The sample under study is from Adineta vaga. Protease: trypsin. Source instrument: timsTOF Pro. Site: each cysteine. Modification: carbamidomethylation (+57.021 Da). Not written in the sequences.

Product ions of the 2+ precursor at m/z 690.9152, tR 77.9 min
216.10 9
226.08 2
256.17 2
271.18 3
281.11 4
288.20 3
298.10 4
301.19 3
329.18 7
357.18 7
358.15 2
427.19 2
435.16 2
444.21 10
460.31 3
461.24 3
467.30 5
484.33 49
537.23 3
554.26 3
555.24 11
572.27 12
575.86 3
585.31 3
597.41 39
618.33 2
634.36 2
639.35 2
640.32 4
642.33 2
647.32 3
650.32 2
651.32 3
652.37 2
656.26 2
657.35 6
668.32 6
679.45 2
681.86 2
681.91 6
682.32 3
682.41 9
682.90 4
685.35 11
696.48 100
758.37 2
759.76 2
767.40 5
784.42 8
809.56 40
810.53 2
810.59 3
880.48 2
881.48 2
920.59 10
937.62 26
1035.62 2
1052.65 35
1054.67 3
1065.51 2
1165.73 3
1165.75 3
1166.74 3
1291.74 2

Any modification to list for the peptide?
None.

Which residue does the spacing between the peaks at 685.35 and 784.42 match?
Spacing 99.07 -> valine (V), residue mass 99.07.

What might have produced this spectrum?
TNIDQIVLPVLR [99%]

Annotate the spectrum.
| m/z | ion |
|---|---|
| 288.20 | y2 |
| 484.33 | y4 |
| 597.41 | y5 |
| 696.48 | y6 |
| 809.56 | y7 |
| 937.62 | y8 |
| 1052.65 | y9 |
| 1165.73 | y10 |
| 216.10 | b2 |
| 329.18 | b3 |
| 444.21 | b4 |
| 572.27 | b5 |
| 685.35 | b6 |
| 784.42 | b7 |
| 467.30 | y4-NH3 |
| 679.45 | y6-NH3 |
| 920.59 | y8-NH3 |
| 1035.62 | y9-NH3 |
| 427.19 | b4-NH3 |
| 554.26 | b5-H2O |
| 555.24 | b5-NH3 |
| 668.32 | b6-NH3 |
| 880.48 | b8-NH3 |
| 301.19 | a3 |
| 657.35 | a6 |
| 681.91 | precursor-H2O++ |
| 357.18 | IDQ internal |
| 682.41 | precursor-H2O++ 13C |
| 881.48 | b8-NH3 13C |

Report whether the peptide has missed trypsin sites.
None were missed.

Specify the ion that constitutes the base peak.
Ion y6 is the peak at m/z 696.48: the last 6 residues (VLPVLR), charge 1+.

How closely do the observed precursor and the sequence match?
The theoretical m/z is 690.9141, which gives an error of +1.6 ppm.